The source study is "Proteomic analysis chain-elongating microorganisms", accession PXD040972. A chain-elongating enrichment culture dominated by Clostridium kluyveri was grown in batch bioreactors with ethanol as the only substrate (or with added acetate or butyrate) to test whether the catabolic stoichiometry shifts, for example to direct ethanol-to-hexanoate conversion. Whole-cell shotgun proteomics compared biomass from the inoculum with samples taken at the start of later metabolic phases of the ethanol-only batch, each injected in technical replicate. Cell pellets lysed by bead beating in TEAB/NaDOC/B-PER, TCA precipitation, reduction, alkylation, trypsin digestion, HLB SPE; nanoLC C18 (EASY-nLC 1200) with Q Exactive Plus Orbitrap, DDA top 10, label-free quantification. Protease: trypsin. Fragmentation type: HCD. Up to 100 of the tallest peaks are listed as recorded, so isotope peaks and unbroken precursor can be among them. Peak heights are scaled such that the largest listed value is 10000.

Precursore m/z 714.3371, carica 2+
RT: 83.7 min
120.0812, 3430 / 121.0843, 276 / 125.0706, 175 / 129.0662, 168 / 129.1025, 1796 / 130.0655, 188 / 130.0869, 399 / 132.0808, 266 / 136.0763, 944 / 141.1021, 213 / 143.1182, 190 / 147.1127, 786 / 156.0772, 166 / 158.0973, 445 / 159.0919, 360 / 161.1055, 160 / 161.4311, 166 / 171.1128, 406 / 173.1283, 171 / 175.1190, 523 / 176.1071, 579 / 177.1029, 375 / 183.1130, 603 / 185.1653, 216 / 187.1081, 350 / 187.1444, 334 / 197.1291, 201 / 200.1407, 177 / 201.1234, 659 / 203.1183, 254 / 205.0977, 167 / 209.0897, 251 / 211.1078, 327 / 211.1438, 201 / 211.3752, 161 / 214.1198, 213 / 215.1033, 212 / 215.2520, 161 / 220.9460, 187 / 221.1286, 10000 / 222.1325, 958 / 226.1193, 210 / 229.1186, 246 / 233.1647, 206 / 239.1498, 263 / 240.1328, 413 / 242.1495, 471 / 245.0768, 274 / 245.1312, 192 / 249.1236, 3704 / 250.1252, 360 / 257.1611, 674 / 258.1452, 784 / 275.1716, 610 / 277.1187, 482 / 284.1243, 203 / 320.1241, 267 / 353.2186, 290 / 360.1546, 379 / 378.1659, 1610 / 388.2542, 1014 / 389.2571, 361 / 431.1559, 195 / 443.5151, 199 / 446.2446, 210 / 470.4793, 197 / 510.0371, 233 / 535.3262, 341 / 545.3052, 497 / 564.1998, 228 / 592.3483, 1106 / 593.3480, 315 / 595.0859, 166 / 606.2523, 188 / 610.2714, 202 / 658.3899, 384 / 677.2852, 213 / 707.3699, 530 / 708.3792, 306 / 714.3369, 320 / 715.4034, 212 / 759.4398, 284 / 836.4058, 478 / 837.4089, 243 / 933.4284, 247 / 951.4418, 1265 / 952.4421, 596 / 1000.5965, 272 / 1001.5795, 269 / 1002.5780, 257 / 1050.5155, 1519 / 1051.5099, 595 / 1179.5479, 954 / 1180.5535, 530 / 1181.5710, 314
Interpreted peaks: 147.11 is y1 | 275.17 is y2 | 388.25 is y3 | 535.33 is y4 | 592.35 is y5 | 707.37 is y6 | 836.41 is y7 | 951.44 is y8 | 1050.52 is y9 | 1179.55 is y10 | 249.12 is b2 | 378.17 is b3 | 129.10 is y1-H2O | 130.09 is y1-NH3 | 257.16 is y2-H2O | 258.15 is y2-NH3 | 933.43 is y8-H2O | 360.15 is b3-H2O | 221.13 is a2 | 714.34 is parent++ | 177.10 is internal GF-CO | 187.11 is internal VD-CO | 201.12 is internal EV-CO | 205.10 is internal GF | 211.11 is internal EV-H2O | 215.10 is internal VD | 229.12 is internal EV | 242.15 is internal LQ | 245.08 is internal DE | 277.12 is internal FE | 320.12 is internal DGF | 120.08 is immonium F | 121.08 is immonium F isotope | 222.13 is a2 isotope | 250.13 is b2 isotope | 389.26 is y3 isotope | 593.35 is y5 isotope | 708.38 is y6 isotope | 837.41 is y7 isotope | 952.44 is y8 isotope | 1051.51 is y9 isotope | 1180.55 is y10 isotope
Proposed peptide: TFEVDEDGFLQK (99%)
Error: -1.4 ppm
Share of listed intensity explained: 74%
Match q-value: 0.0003
Stretches of unproven order: T1-F2